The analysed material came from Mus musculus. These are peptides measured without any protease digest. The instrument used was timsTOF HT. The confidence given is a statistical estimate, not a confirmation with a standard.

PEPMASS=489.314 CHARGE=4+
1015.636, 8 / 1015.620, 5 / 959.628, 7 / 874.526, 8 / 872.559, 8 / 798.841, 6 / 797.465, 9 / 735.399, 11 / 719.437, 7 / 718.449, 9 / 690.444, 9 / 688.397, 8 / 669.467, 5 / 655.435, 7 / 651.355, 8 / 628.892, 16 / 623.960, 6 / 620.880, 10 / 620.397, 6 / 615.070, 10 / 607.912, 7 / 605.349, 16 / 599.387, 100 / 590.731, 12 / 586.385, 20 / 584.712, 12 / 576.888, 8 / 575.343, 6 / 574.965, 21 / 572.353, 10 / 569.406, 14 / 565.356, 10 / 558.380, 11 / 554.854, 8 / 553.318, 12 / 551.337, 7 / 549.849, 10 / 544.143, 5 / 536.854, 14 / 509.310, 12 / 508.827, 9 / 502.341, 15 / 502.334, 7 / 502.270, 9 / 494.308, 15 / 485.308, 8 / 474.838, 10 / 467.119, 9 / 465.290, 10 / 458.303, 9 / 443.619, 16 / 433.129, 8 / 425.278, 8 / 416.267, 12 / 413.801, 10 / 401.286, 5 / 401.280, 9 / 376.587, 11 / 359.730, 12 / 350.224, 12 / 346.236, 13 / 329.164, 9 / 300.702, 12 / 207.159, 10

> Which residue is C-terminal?
The residue is arginine (R).

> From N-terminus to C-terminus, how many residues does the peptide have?
Number of residues: 17.

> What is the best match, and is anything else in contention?
(ac)-AAPLRHTLLKLVPTLLR [very strong, 99%]

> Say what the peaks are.
401.286 = y3, 425.278 = PTLL internal, 485.308 = y4-NH3, 502.334 = y4, 551.337 = b5, 558.380 = y14 3+, 572.353 = b10 2+, 590.731 = y15 3+, 599.387 = y5, 620.397 = b11-NH3 2+, 628.892 = b11 2+, 688.397 = b6, 718.449 = b13-NH3 2+, 1015.620 = b9